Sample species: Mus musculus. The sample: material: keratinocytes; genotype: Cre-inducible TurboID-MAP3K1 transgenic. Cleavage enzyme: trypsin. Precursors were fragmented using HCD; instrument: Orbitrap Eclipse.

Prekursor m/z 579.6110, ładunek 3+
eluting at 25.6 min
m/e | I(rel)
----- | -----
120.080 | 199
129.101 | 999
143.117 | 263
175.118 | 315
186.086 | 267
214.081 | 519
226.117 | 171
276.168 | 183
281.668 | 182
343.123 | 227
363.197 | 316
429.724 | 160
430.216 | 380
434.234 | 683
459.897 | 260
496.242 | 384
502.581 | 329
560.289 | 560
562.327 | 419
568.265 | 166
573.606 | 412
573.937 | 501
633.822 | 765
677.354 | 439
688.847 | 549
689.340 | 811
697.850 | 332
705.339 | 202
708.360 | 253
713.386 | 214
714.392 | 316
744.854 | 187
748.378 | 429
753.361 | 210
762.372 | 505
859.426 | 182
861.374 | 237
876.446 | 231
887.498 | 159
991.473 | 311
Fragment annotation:
m/z 120.080: imm. F
m/z 175.118: y1
m/z 186.086: a2
m/z 214.081: b2
m/z 276.168: y2
m/z 281.668: y5^2
m/z 343.123: b3
m/z 363.197: y3
m/z 429.724: y8-H2O^2
m/z 430.216: y8-NH3^2
m/z 434.234: y4
m/z 496.242: y9^2
m/z 560.289: y10^2
m/z 562.327: y5
m/z 573.606: precursor-H2O^3
m/z 573.937: precursor-NH3^3
m/z 633.822: y11^2
m/z 677.354: y6
m/z 688.847: y12-H2O^2
m/z 689.340: y12-NH3^2
m/z 697.850: y12^2
m/z 753.361: y13-H2O^2
m/z 762.372: y13^2
m/z 859.426: y8-NH3
m/z 861.374: b7
m/z 876.446: y8
m/z 991.473: y9
Peptide candidates: {"(fo)-NAEQFKDQADKASTR": 0.85}
Mass error: -0.8 ppm | Backbone bonds with an ion: 12 of 14 | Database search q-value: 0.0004 | Protein: Myosin-9 (Myh9, Q8VDD5) | Taxon: Mus musculus